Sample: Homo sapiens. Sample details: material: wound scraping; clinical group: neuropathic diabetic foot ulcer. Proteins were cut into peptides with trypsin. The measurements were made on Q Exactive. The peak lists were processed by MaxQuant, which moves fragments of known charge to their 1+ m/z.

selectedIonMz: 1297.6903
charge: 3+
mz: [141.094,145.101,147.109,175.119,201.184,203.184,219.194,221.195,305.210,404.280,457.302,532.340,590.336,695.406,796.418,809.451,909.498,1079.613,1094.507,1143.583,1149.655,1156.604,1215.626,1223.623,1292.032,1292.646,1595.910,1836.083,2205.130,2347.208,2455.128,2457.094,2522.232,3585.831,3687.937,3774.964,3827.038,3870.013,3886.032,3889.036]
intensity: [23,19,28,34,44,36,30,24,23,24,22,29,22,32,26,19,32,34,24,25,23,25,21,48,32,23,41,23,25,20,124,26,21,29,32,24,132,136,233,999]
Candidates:
1. (itraq8)-VADALTNAVAHVDDM(ox)PNALSALSDLHAHK(itraq8)LR at M+1 - outside chance, 35%
2. (itraq8)-VADALTNAVAHVDDM(ox)PN(deam)ALSALSDLHAHK(itraq8)LR - outside chance, 10%
3. (itraq8)-VADALTN(deam)AVAHVDDM(ox)PNALSALSDLHAHK(itraq8)LR - outside chance, 5%
Precursor neutral mass: 3890.049 Da (M+1 peak)
Peak labels for the leading candidate: 175.119 y1, 3585.831 b29-NH3, 404.280 b1, 1836.083 y14, 305.210 intact tag, 457.302 b2-H2O, 590.336 b3